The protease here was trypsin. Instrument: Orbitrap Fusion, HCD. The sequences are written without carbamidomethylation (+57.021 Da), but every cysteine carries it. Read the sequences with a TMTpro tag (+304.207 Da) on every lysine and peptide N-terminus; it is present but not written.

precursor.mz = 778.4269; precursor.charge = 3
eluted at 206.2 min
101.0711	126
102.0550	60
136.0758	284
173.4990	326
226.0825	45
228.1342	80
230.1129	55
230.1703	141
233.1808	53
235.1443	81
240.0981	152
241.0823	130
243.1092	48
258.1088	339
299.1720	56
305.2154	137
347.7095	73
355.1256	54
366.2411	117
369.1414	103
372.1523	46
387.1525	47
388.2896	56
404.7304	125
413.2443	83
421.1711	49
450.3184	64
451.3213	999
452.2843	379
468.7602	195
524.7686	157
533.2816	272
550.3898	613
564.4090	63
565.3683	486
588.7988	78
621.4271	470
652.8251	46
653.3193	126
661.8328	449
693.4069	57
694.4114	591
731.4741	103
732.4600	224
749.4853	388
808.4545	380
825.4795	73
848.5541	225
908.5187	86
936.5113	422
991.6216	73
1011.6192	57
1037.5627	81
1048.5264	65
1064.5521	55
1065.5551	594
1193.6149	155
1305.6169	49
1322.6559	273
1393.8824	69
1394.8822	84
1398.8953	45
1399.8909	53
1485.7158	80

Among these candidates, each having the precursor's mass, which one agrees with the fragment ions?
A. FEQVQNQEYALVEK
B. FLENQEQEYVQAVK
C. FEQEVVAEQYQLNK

Option: B; peptide: FLENQEQEYVQAVK. For the b and y ions, the match counts are 4 for A, 15 for B and 3 for C.

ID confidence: 99%
Peak identities:
mz,ion
101.0711,Imm-Q
102.0550,Imm-E
136.0758,Imm-Y
228.1342,int VQ
230.1129,int QE-CO
240.0981,int QE-H2O
243.1092,int NQ
258.1088,int QE
299.1720,int VQA
305.2154,cleaved tag
369.1414,int EQE-H2O
372.1523,int ENQ
387.1525,int EQE
421.1711,int QEY
451.3213,y1+
452.2843,b1+
550.3898,y2+
565.3683,b2+
621.4271,y3+
694.4114,b3+
731.4741,y4-H2O+
732.4600,y4-NH3+
749.4853,y4+
808.4545,b4+
848.5541,y5+
908.5187,a5+
936.5113,b5+
1011.6192,y6+
1037.5627,a6+
1048.5264,b6-NH3+
1065.5551,b6+
1193.6149,b7+
1322.6559,b8+
1485.7158,b9+